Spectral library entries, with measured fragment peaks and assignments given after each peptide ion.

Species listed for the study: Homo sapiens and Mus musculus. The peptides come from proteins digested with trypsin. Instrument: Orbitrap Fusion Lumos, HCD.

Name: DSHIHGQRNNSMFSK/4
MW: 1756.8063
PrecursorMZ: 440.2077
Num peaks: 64
147.1127 164 y1
147.9933 62
148.0034 66
155.1178 67
173.1285 185
175.0713 94 a2
199.0900 89
201.1234 183
223.1553 88
225.0985 74
230.1614 57
234.1450 158 y2
251.1502 70
261.1558 53
274.1222 70
281.6404 88
340.1253 90 b3
340.1744 999
347.6855 98
348.1868 101
376.2140 153
381.2138 118 y3
383.2442 157
383.6906 106
403.2202 54
405.1990 115
405.7002 132
410.1896 59
411.7329 237
412.2343 240
435.9573 56
436.2083 73
438.2719 125
455.7064 54
456.2068 69
462.2071 53
469.2468 231
469.7479 237
491.7078 59
492.2086 66
492.7080 79
500.2202 91
500.7212 156
511.2514 146
519.5914 60
520.9648 132
525.2630 86
534.2695 90
564.7404 55
565.2426 119
580.2725 91 b10 2+
580.7740 102 b10 2+ isotope
582.2881 188
584.7801 183 y10 2+
606.3615 123
614.7826 77 b11-H2O 2+
615.2806 85 b11-H2O 2+ isotope
623.7871 191 b11 2+
653.3094 118 y11 2+
668.4280 57
679.3412 617
689.3075 69 b12 2+
709.8514 59 y12 2+
766.3731 182
Conf.: 99%